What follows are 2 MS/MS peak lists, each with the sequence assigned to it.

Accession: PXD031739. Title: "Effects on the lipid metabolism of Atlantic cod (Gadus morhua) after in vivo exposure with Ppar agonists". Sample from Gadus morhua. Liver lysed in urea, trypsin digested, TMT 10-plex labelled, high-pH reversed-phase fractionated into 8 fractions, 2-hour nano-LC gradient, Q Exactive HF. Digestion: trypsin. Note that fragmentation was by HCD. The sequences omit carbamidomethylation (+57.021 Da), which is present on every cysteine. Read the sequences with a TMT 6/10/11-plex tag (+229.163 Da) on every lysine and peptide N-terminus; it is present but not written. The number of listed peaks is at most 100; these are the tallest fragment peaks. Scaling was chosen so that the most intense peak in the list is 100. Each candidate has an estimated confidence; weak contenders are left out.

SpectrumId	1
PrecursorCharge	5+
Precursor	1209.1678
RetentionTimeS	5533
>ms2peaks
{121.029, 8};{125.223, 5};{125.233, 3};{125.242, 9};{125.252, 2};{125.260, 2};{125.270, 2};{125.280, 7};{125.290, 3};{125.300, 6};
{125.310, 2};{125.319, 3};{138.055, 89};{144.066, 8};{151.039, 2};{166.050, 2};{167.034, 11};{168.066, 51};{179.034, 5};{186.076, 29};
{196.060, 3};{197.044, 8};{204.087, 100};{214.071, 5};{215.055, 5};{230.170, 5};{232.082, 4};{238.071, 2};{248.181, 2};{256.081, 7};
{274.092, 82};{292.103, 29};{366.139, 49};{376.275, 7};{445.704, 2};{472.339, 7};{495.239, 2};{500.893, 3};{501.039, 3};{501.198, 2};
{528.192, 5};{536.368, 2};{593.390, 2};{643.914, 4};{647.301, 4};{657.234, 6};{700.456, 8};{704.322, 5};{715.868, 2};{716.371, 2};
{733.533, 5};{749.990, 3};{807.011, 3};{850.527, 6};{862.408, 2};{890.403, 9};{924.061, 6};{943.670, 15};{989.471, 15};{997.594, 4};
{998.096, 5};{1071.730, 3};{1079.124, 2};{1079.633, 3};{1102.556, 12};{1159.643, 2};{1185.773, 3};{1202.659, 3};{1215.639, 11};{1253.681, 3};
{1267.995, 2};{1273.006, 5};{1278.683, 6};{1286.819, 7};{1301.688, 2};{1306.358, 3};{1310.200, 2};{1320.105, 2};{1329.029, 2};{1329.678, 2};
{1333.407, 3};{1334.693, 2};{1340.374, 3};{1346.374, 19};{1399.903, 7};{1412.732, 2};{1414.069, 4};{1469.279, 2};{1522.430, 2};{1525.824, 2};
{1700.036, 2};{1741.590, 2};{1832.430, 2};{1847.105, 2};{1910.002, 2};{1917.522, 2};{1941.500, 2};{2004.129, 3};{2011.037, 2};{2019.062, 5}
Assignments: 138.055 = oxonium HexNAc fragment, 144.066 = oxonium HexNAc fragment, 168.066 = oxonium HexNAc-2H2O, 186.076 = oxonium HexNAc-H2O, 204.087 = oxonium HexNAc, 230.170 = tag ion, 274.092 = oxonium NeuAc-H2O, 292.103 = oxonium NeuAc, 366.139 = oxonium HexHexNAc, 376.275 = y1, 472.339 = y4 2+, 528.192 = oxonium Hex2HexNAc, 536.368 = y5 2+, 593.390 = y6 2+, 643.914 = y7 2+, 647.301 = b3, 657.234 = oxonium HexHexNAcNeuAc, 700.456 = y8 2+, 704.322 = b4, 733.533 = y2, 749.990 = y9 2+, 807.011 = y10 2+, 850.527 = y11 2+, 862.408 = a5, 890.403 = b5, 924.061 = y12 2+, 943.670 = y4, 989.471 = b6, 997.594 = y13 2+, 998.096 = y13 2+ M+1, 1071.730 = y5, 1079.124 = y14 2+, 1079.633 = y14 2+ M+1, 1102.556 = b7, 1185.773 = y6, 1202.659 = y16 2+, 1215.639 = b8, 1278.683 = Y0 3+, 1286.819 = y7, 1301.688 = y18-NH3 2+, 1310.200 = y18 2+, 1329.678 = b9, 1346.374 = Y1 3+, 1399.903 = y8, 1414.069 = Y2 3+, 1700.036 = y11, 1847.105 = y12, 1917.522 = Y0 2+, 2019.062 = Y1 2+
Shortlist:
1. CQEGWVLLNTSCYFFSNVLTNQPIKK plus an N-glycan near 2206 Da; its composition is open, taking the precursor as the M+2 isotope peak - strong, 90%
Precursor neutral mass: 6040.803 Da

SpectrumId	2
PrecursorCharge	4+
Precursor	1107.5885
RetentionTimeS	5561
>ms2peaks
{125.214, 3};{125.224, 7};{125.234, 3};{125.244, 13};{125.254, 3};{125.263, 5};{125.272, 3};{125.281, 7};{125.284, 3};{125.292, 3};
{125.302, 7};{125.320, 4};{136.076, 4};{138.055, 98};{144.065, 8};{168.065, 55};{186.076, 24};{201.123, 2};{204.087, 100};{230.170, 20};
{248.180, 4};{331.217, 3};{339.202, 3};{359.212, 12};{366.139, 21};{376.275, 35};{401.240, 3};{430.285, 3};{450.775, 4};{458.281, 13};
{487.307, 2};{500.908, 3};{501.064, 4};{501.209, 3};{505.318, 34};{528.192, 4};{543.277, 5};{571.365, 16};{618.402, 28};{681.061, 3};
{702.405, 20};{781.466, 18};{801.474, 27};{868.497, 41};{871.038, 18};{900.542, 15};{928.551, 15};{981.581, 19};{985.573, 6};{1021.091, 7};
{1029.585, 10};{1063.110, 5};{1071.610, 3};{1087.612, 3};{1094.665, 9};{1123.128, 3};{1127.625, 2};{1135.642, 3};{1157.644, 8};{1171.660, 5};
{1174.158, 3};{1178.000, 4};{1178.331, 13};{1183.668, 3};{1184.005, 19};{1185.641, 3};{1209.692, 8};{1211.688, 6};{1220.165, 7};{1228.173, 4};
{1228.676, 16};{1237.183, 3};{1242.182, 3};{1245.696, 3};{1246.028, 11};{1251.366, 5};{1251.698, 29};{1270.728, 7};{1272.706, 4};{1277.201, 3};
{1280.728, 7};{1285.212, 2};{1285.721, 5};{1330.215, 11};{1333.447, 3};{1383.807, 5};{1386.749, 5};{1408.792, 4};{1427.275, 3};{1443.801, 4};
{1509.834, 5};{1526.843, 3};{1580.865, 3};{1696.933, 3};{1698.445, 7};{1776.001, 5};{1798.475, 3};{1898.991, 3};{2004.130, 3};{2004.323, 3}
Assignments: 136.076 = imm. Y, 138.055 = oxonium HexNAc fragment, 144.065 = oxonium HexNAc fragment, 168.065 = oxonium HexNAc-2H2O, 186.076 = oxonium HexNAc-H2O, 201.123 = internal LS, 204.087 = oxonium HexNAc, 230.170 = tag ion, 331.217 = a1, 359.212 = b1, 366.139 = oxonium HexHexNAc, 376.275 = y1, 430.285 = a2, 458.281 = b2, 487.307 = y2-H2O, 505.318 = y2, 528.192 = oxonium Hex2HexNAc, 571.365 = b3, 618.402 = y3, 702.405 = b4, 781.466 = y4, 801.474 = b5, 868.497 = y5, 871.038 = b11 2+, 900.542 = b6, 928.551 = b12 2+, 981.581 = y6, 985.573 = b13 2+, 1021.091 = b14 2+, 1029.585 = b7, 1063.110 = b15-NH3 2+, 1071.610 = b15 2+, 1094.665 = y7, 1135.642 = b16 2+, 1157.644 = b8, 1184.005 = Y0 3+, 1209.692 = y8, 1220.165 = b18-NH3 2+, 1228.676 = b18 2+, 1251.698 = Y1 3+, 1270.728 = b9, 1280.728 = y9, 1285.212 = b19 2+, 1285.721 = b19 2+ M+1, 1383.807 = b10, 1408.792 = y10, 1509.834 = y11, 1580.865 = y12
Shortlist:
1. EVLMVVEQLLKDNATQADILSYLEK plus an N-glycan near 876 Da; its composition is open, taking the precursor as the M+1 isotope peak - strong, 90%
Precursor neutral mass: 4426.325 Da